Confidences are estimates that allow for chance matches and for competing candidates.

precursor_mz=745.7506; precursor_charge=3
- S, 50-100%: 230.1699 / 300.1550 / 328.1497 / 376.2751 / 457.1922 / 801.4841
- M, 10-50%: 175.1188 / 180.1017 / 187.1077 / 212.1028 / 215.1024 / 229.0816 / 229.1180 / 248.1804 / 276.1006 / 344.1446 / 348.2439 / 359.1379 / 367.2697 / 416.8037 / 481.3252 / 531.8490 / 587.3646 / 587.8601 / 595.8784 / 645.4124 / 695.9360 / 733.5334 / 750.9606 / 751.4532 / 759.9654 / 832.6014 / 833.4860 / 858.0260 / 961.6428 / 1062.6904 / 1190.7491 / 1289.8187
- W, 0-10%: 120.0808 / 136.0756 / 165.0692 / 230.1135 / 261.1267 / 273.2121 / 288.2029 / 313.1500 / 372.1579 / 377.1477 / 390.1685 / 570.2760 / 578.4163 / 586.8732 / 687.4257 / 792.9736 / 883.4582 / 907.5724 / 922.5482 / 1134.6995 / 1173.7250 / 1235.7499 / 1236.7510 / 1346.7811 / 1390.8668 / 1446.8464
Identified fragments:
y1+: 376.2751
y2+: 733.5334
y2++: 367.2697
y3+: 832.6014
y3++: 416.8037
y4+: 961.6428
y4++: 481.3252
y5+: 1062.6904
y5++: 531.8490
y6+: 1190.7491
y6++: 595.8784
y7+: 1289.8187
y7++: 645.4124
y8+: 1390.8668
y8++: 695.9360
y9++: 759.9654
y10++: 833.4860
b2+: 229.0816
b3+: 328.1497
b4+: 457.1922
b5+: 570.2760
y6-NH3+: 1173.7250
y6-H2O++: 586.8732
y6-NH3++: 587.3646
y8-NH3++: 687.4257
y9-H2O++: 750.9606
y9-NH3++: 751.4532
y10-CH4SO++: 801.4841
a3+: 300.1550
int. DV-CO: 187.1077
int. QT-H2O: 212.1028
int. DV: 215.1024
int. VE: 229.1180
int. QT: 230.1135
int. IM[+15.9949]: 261.1267
int. M[+15.9949]Q: 276.1006
int. DVE: 344.1446
int. M[+15.9949]QT-H2O: 359.1379
int. EIM[+15.9949]-H2O: 372.1579
int. M[+15.9949]QT: 377.1477
int. EIM[+15.9949]: 390.1685
tag ion: 230.1699
Leading candidate: [+42.0106]-ADVEIM[+15.9949]QTVQTEVK[+229.1629]K[+229.1629]
ID confidence: almost certain
Alternatives: none in contention
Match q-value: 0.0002

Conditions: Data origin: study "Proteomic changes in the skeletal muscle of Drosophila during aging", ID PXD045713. Sample: Drosophila melanogaster. Recorded for this sample: run type: fraction series; strain: w1118; material: thorax (skeletal muscle), male; mixed conditions: age 1 week and 8 weeks; fraction: 10. Digestion: trypsin. The mass spectrometer used was Orbitrap Fusion, with HCD as the fragmentation method.